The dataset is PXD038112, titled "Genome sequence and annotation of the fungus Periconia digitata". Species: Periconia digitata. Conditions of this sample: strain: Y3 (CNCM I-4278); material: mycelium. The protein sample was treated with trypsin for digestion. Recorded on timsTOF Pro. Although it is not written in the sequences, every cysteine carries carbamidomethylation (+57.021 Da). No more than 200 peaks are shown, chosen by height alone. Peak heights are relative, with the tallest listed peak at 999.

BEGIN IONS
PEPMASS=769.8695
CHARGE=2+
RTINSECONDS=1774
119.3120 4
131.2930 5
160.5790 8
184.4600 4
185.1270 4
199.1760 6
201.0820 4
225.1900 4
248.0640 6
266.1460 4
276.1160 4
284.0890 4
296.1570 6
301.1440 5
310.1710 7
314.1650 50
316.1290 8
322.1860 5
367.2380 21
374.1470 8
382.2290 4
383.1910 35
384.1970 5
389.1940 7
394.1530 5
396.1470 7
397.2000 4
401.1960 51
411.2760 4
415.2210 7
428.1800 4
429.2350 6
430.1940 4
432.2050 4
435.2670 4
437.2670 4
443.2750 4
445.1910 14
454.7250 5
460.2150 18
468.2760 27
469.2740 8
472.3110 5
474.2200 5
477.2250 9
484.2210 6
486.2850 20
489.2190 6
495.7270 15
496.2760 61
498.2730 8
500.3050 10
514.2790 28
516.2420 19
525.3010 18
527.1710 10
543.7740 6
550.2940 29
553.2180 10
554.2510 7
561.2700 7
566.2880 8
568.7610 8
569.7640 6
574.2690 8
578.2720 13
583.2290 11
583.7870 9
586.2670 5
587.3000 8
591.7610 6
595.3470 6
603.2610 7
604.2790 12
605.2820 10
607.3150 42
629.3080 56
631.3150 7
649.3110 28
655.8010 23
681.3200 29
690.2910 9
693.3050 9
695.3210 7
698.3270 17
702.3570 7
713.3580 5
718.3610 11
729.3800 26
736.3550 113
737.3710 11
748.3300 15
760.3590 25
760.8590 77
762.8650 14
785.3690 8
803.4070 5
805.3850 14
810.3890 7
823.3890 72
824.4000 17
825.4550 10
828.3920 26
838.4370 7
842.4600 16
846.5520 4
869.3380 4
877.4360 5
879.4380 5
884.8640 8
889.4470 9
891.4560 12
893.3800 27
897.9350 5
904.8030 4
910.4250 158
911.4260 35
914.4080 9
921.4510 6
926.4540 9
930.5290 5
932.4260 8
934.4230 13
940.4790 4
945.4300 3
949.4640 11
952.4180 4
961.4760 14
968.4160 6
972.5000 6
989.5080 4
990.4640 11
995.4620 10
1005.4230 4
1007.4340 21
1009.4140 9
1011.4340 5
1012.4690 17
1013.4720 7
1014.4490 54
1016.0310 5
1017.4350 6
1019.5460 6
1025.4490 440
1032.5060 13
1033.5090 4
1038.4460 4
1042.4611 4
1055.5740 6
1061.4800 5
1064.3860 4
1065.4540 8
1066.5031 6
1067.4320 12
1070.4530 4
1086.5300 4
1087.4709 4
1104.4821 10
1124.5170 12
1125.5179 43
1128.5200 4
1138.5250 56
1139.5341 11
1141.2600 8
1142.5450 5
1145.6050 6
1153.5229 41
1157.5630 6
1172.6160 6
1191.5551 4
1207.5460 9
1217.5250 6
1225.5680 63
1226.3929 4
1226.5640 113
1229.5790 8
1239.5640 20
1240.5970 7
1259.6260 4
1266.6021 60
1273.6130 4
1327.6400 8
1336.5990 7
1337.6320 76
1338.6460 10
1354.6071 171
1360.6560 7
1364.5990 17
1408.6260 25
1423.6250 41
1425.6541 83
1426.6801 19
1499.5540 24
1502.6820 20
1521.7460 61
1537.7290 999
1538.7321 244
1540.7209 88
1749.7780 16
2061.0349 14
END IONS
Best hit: IAESIDSSEGDLFR (very strong)
Modified residues: none
Theoretical neutral mass: 1537.7260 Da
Precursor mass error: -1.0 ppm
Matched intensity: 38%
Bond coverage: 13 of 13
Protein: General negative regulator of transcription subunit 1 (PDIGIT_LOCUS13546, A0A9W4XTS3)
Position in protein: 279-292
Observed mass: 1537.724 Da
Ions assigned: y2 at 322.1860, y3 at 435.2670, y4 at 550.2940, y5 at 607.3150, y6 at 736.3550, y7 at 823.3890, y8 at 910.4250, y9 at 1025.4490, y10 at 1138.5250, y11 at 1225.5680, y12 at 1354.6071, y13 at 1425.6541, b2 at 185.1270, b3 at 314.1650, b4 at 401.1960, b5 at 514.2790, b6 at 629.3080, b9 at 932.4260, b11 at 1104.4821, b12 at 1217.5250, b13 at 1364.5990, y6-H2O at 718.3610, y7-H2O at 805.3850, y8-NH3 at 893.3800, y9-H2O at 1007.4340, y11-H2O at 1207.5460, y11-H2O²⁺ at 604.2790, y12-H2O at 1336.5990, y13-NH3 at 1408.6260, b3-H2O at 296.1570, b4-H2O at 383.1910, b5-H2O at 496.2760, b7-H2O at 698.3270, b8-H2O at 785.3690, b9-H2O at 914.4080, a5 at 486.2850, p-H2O²⁺ at 760.8590, internal ESID at 445.1910, b4-H2O isotope at 384.1970, y8 isotope at 911.4260, y10 isotope at 1139.5341